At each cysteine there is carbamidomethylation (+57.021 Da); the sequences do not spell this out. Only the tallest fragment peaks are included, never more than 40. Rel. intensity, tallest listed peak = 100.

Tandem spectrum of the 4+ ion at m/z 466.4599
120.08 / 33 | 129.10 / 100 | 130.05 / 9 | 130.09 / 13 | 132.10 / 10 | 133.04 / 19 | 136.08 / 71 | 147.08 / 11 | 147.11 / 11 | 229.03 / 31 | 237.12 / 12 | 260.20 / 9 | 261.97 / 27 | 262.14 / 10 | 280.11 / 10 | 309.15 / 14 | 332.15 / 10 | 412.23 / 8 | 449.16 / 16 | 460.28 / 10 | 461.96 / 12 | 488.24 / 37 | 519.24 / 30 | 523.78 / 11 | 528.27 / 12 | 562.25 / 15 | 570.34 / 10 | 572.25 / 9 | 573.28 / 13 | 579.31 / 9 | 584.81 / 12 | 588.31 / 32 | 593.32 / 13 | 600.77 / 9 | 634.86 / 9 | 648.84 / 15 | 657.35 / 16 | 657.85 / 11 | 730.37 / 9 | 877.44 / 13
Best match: KCCLTYCFNKPEDK - very strong
Calculated mass: 1861.8161 Da
Intensity explained: 56%
Protein match: Ubiquitin-ribosomal protein eS31 fusion protein (RPS27A, P62979)
Observed mass: 1861.810 Da
Fragment ions: 147.11 y1, 262.14 y2, 488.24 y4, 730.37 y6, 877.44 y7, 519.24 y8++, 600.77 y9++, 449.16 b3, 562.25 b4, 332.15 b5++, 129.10 y1-H2O, 130.09 y1-NH3, 461.96 p-H2O++++, 120.08 immonium F, 133.04 immonium C(cam), 136.08 immonium Y

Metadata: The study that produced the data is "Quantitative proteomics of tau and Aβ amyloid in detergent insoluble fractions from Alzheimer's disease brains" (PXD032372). The analysed material came from Homo sapiens. Sample details: material: frontal cortex; clinical group: Alzheimer's disease. The proteins underwent Lys-N digestion. Peptides were fragmented with HCD and the spectra were recorded on Orbitrap Eclipse.